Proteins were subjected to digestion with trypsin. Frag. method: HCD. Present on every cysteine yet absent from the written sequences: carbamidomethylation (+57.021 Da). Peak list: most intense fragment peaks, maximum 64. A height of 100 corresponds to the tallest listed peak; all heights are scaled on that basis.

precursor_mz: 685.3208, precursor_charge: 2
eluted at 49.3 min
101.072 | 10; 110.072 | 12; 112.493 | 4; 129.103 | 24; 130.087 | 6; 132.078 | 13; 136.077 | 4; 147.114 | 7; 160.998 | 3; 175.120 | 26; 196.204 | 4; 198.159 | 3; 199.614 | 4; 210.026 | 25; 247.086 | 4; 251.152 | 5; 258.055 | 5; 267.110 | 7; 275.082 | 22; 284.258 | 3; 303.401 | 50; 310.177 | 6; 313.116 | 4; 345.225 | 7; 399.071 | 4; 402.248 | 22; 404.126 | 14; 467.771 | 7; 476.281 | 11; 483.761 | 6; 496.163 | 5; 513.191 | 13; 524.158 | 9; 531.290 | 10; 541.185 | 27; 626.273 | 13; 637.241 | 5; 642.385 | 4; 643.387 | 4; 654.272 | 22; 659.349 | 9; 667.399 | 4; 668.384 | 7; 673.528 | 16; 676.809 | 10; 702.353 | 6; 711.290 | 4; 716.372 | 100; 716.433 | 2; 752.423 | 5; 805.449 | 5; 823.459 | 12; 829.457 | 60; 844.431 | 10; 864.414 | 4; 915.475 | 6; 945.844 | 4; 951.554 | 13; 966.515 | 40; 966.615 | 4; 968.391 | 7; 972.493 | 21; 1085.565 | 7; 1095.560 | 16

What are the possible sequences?
  NCEHLGQEGAVR - 99%

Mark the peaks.
101.072 = immonium Q | 110.072 = immonium H | 175.120 = y1 | 247.086 = a2 | 251.152 = internal HL | 258.055 = b2-NH3 | 267.110 = internal EH | 275.082 = b2 | 345.225 = y3 | 402.248 = y4 | 404.126 = b3 | 483.761 = y9²⁺ | 513.191 = a4 | 524.158 = b4-NH3 | 531.290 = y5 | 541.185 = b4 | 626.273 = a5 | 637.241 = b5-NH3 | 654.272 = b5 | 659.349 = y6 | 676.809 = parent-NH3²⁺ | 711.290 = b6 | 716.372 = y7 | 829.457 = y8 | 966.515 = y9 | 968.391 = b8 | 1095.560 = y10